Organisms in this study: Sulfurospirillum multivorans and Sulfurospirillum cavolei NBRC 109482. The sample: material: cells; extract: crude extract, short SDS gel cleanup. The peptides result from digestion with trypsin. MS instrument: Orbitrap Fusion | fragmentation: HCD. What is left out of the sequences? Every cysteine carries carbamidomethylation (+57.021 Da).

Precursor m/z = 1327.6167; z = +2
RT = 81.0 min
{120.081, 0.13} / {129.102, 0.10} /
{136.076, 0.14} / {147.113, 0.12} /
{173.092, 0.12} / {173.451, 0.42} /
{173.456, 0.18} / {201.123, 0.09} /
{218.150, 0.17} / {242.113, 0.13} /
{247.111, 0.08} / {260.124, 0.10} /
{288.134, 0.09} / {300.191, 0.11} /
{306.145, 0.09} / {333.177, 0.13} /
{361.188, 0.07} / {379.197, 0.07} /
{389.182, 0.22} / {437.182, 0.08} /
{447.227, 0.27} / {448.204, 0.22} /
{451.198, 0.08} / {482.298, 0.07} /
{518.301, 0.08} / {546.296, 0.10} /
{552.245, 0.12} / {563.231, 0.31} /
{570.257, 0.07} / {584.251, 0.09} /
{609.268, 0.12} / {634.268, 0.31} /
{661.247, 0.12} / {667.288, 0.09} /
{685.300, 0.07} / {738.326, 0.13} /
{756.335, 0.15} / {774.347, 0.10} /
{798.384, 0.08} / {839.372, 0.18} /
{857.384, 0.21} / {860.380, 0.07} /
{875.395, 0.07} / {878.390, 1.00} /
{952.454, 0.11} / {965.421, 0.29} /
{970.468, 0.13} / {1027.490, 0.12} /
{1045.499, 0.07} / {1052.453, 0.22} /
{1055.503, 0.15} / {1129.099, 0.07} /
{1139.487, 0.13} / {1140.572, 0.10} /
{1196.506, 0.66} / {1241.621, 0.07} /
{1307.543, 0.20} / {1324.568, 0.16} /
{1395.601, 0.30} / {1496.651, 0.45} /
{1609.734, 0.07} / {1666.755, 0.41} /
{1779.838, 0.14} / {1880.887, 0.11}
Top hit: TASFYGFTLGLTAQGSSSPFADDDAK (99%)
Modifications: none; Chemical formula: C118H172N28O42; Calculated mass: 2653.2184 Da; Matched intensity: 76%; Cleavages seen: 21 of 25; Organism: Sulfurospirillum multivorans; Measured neutral mass: 2653.219 Da
Explained peaks: y1 = 147.113; y2 = 218.150; y3 = 333.177; y4 = 448.204; y5 = 563.231; y6 = 634.268; y8 = 878.390; y9 = 965.421; y10 = 1052.453; y11 = 1139.487; y12 = 1196.506; y13 = 1324.568; y14 = 1395.601; y15 = 1496.651; y16 = 1609.734; y17 = 1666.755; y18 = 1779.838; y19 = 1880.887; b2 = 173.092; b3 = 260.124; b5 = 570.257; b7 = 774.347; b8 = 875.395; b10 = 1045.499; y1-H2O = 129.102; y2-NH3 = 201.123; y8-H2O = 860.380; y13-NH3 = 1307.543; b3-H2O = 242.113; b4-H2O = 389.182; b5-H2O = 552.245; b6-H2O = 609.268; b7-H2O = 756.335; b8-H2O = 857.384; b9-H2O = 970.468; b10-H2O = 1027.490; b11-H2O = 1140.572; b12-H2O = 1241.621; internal-ASF-H2O = 288.134; internal-ASF = 306.145; internal-PFADDD = 661.247; immonium F = 120.081; immonium Y = 136.076